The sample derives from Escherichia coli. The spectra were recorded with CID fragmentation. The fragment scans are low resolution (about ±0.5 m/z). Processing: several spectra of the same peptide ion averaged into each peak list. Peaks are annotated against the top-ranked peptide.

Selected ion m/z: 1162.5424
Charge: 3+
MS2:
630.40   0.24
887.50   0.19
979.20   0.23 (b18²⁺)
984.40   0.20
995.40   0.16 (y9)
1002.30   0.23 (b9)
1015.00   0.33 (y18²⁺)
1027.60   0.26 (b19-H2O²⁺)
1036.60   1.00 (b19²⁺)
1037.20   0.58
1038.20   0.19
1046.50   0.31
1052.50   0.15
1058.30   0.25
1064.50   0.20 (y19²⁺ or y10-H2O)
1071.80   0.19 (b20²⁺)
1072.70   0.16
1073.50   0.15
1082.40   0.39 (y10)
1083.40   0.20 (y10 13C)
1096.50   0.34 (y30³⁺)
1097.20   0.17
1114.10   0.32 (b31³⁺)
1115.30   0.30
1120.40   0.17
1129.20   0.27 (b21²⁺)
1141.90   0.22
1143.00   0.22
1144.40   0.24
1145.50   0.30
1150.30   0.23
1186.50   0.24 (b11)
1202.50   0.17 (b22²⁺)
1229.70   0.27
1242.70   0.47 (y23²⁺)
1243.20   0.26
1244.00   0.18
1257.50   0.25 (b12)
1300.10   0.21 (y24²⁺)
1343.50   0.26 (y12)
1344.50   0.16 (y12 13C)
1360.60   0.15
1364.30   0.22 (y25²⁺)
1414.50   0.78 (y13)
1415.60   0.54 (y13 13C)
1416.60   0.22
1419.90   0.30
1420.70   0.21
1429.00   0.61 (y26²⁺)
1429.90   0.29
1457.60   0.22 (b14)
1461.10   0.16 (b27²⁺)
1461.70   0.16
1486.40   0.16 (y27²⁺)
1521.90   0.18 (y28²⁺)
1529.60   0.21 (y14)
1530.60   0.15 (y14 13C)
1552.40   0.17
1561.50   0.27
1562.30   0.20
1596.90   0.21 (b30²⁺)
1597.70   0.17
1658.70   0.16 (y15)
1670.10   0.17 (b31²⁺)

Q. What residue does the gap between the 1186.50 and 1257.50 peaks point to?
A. The gap equals 71.00 and corresponds to alanine (A), which has a residue mass of 71.04.

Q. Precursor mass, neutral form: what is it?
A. Using (m/z − 1.00728) × 3, the mass is 3484.605 Da.

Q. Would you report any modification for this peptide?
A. No, none.

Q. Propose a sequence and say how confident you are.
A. AKDEADEKDAIATVNKQEDANFSNNAMAEAFK (prob. 99%)

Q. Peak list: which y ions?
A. y9, y10, y12, y13, y14, y15, y18, y23, y24, y25, y26, y27, y28 and y30.

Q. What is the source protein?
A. Small ribosomal subunit protein bS1 (rpsA, P0AG67), residues 521 to 552.

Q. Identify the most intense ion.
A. m/z 1036.60, ion b19²⁺, the first 19 residues (AKDEADEKDAIATVNKQED), charge 2+.